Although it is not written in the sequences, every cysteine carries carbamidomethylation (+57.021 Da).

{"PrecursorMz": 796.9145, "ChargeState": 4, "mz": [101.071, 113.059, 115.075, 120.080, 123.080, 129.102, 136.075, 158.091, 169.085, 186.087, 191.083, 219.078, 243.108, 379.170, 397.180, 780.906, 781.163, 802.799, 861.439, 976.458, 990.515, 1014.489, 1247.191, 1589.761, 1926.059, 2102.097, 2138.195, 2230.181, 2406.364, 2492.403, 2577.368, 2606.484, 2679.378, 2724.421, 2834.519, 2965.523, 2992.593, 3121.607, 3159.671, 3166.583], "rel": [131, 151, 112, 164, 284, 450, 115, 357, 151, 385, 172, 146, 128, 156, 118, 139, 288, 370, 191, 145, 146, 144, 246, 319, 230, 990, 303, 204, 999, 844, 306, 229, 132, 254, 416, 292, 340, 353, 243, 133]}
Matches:
1) M[Oxidation]ANQFALYKPVTDLFLQLVDSGKVDEAR - highly likely
Mass error: +0.5 ppm
Share of listed intensity explained: 37%
Protein match: Leucine-rich PPR motif-containing protein, mitochondrial (Lrpprc, Q6PB66)
Position in protein: 1242-1269
Taxon: Mus musculus
Measured neutral mass: 3183.629 Da
Fragment ions:
- y19+, 2102.097
- y25-H2O+, 2834.519
- y1-NH3+, 158.091
- y23+, 2577.368
- precursor-CH4SO++++ isotope, 781.163
- y24+, 2724.421
- y20+, 2230.181
- y8+, 861.439
- a2+, 191.083
- immonium F, 120.080
- b2+, 219.078
- y9+, 976.458
- precursor-CH4SO++++, 780.906
- immonium Q, 101.071
- b4-CH4SO+, 397.180
- immonium Y, 136.075

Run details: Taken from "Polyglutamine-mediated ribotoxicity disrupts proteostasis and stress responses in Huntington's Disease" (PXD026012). Organisms in this study: Homo sapiens and Mus musculus. The proteins had been digested by trypsin. Fragment peaks have been charge-reduced to 1+ wherever their charge could be determined.